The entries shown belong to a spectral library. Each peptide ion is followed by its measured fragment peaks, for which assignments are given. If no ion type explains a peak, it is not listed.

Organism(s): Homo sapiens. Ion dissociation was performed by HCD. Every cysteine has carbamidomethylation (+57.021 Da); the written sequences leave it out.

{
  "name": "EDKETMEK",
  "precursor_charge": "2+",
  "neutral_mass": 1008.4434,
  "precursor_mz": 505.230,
  "data": [[863.355, 3, "b7"], [845.339, 4, "b7-H2O"], [765.393, 6, "y6"], [716.298, 7, "b6-H2O"], [637.292, 17, "y5"], [619.281, 7, "y5-H2O"], [585.253, 6, "b5-H2O"], [508.249, 15, "y4"], [496.228, 100, "p-H2O++"], [484.207, 10, "b4-H2O"], [440.712, 9, "y7++"], [407.200, 5, "y3"], [383.198, 12, "y6++"], [374.686, 5, "y6-NH3++"], [355.165, 3, "b3-H2O"], [276.158, 8, "y2"], [258.147, 11, "y2-H2O"], [147.114, 19, "y1"], [130.088, 14, "y1-NH3"], [129.104, 32, "y1-H2O"]]
}
Match confidence: almost certain

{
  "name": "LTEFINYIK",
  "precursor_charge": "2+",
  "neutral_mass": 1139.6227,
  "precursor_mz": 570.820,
  "data": [[1027.545, 50, "y8"], [926.500, 85, "y7"], [908.493, 11, "y7-H2O"], [797.458, 83, "y6"], [650.388, 47, "y5"], [537.304, 71, "y4"], [423.262, 34, "y3"], [391.197, 27, "internal INY"], [375.203, 21, "internal FIN"], [326.172, 31, "b3-H2O"], [278.114, 11, "internal NY"], [277.119, 9, "internal EF"], [260.197, 10, "y2"], [231.097, 18, "internal TE"], [228.135, 21, "internal IN"], [215.139, 49, "b2"], [213.087, 9, "internal TE-H2O"], [203.103, 26, "internal TE-CO"], [197.129, 64, "b2-H2O"], [187.145, 100, "a2"], [147.113, 29, "y1"], [136.076, 11, "Imm-Y"], [130.087, 12, "y1-NH3"], [129.103, 36, "y1-H2O"], [120.081, 41, "Imm-F"]]
}
Match confidence: almost certain

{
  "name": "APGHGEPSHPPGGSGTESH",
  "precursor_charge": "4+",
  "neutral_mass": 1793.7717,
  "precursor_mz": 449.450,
  "data": [[828.345, 15, "y9"], [661.796, 23, "b15++"], [624.279, 42, "b14-H2O++"], [623.774, 31, "y13++"], [589.772, 41, "b13++"], [575.250, 100, "y12++"], [543.234, 18, "y17+++ iso1"], [542.902, 15, "y17+++"], [530.219, 24, "y5"], [523.893, 20, "y16+++"], [478.204, 15, "y15+++"], [473.199, 20, "y4"], [463.204, 65, "y10++"], [454.198, 29, "y10-H2O++"], [445.197, 49, "p-NH3++++"], [444.947, 52, "p-H2O++++"], [431.940, 16, "y18++++ iso1"], [431.691, 39, "y18++++"], [372.150, 32, "y3"], [354.140, 14, "y3-H2O"], [256.608, 13, "y5-H2O++"], [243.108, 24, "y2"], [237.102, 14, "y4++"], [156.077, 41, "y1"], [110.072, 30, "Imm-H"]]
}
Match confidence: almost certain

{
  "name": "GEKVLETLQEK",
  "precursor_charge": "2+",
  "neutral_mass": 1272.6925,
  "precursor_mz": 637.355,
  "data": [[959.544, 62, "y8"], [860.475, 100, "y7"], [747.392, 40, "y6"], [656.367, 13, "b6"], [628.849, 19, "p-NH3++"], [628.354, 14, "p-H2O++"], [618.349, 25, "y5"], [544.323, 47, "y9++"], [527.321, 20, "b5"], [414.237, 71, "b4"], [396.226, 18, "b4-H2O"], [315.167, 20, "b3"], [276.156, 11, "y2"], [147.113, 10, "y1"], [129.103, 87, "y1-H2O"]]
}
Match confidence: almost certain